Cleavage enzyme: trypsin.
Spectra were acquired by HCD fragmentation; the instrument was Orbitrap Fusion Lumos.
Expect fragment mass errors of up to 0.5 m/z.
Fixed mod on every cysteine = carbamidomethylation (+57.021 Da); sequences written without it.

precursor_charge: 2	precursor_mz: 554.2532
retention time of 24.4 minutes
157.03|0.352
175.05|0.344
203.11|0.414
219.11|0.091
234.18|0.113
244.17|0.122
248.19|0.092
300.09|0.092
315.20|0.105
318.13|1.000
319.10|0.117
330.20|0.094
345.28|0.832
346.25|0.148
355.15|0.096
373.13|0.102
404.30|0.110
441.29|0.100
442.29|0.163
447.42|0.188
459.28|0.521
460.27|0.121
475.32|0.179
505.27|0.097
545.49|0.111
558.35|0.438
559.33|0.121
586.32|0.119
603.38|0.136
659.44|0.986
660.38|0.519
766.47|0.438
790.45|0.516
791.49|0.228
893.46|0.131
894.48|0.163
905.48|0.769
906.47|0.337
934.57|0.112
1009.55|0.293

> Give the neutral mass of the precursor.
The neutral mass is 1106.492 Da, from (m/z − 1.00728) × 2.

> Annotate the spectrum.
* 248.19 = y(2) +TK
* 345.28 = y(3) +P
* 459.28 = y(4) +N
* 558.35 = y(5) +V
* 659.44 = y(6) +T
* 330.20 = y(6)^2+
* 790.45 = y(7) +M
* 905.48 = y(8) +D
* 203.11 = b(2) +SD
* 318.13 = b(3) +D
* 441.29 = y(4)-H2O
* 442.29 = y(4)-NH3
* 300.09 = b(3)-H2O
* 175.05 = a(2)
* 545.49 = precursor-H2O^2+
* 460.27 = y(4) iso1
* 559.33 = y(5) iso1
* 660.38 = y(6) iso1
* 791.49 = y(7) iso1
* 906.47 = y(8) iso1

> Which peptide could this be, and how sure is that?
SDDMTVNPTK (0.99)